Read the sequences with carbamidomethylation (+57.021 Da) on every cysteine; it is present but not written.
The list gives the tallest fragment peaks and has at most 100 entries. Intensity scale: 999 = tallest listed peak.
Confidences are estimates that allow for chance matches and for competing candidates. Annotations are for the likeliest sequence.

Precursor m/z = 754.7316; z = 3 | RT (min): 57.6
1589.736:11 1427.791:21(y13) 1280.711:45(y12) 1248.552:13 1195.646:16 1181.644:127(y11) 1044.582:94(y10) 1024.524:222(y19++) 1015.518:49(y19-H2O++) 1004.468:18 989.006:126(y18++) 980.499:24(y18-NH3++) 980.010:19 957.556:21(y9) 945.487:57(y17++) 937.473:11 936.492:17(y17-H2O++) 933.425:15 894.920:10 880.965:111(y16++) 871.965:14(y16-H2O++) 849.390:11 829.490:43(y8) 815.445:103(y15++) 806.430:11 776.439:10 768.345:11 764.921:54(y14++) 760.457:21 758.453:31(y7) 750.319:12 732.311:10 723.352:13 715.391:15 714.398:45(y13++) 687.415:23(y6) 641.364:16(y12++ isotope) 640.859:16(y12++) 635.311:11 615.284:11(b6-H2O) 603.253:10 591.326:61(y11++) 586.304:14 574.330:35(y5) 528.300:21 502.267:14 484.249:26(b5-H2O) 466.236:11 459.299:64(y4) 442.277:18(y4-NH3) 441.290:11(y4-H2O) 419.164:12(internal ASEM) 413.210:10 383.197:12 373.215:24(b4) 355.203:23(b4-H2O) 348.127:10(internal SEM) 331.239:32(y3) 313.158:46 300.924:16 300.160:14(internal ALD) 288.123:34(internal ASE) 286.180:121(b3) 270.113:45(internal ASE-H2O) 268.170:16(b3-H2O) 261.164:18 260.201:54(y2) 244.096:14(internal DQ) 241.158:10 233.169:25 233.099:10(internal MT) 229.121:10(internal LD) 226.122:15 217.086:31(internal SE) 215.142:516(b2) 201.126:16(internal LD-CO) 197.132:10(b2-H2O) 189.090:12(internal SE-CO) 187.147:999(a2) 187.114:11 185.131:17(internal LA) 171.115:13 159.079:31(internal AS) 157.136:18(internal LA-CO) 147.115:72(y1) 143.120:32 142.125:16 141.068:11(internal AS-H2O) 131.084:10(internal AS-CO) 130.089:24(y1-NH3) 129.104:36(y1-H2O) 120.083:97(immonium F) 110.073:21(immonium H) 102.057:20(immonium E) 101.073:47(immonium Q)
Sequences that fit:
- TLASEMTTFVHSQAALDQAIK (very strong)
Chemical formula: C98H160N26O33S | Calculated monoisotopic mass: 2261.1362 Da | Precursor error: +16.2 ppm | Share of listed intensity explained: 88% | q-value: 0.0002 | Taxon: Brochothrix thermosphacta | Order not shown by the fragments: T1-L2

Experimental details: Sample conditions: material: bacterial cells; medium: meat simulation medium; time: exponential growth phase. Enzyme used for proteolysis: trypsin. Spectra were recorded on Q Exactive HF-X using HCD fragmentation.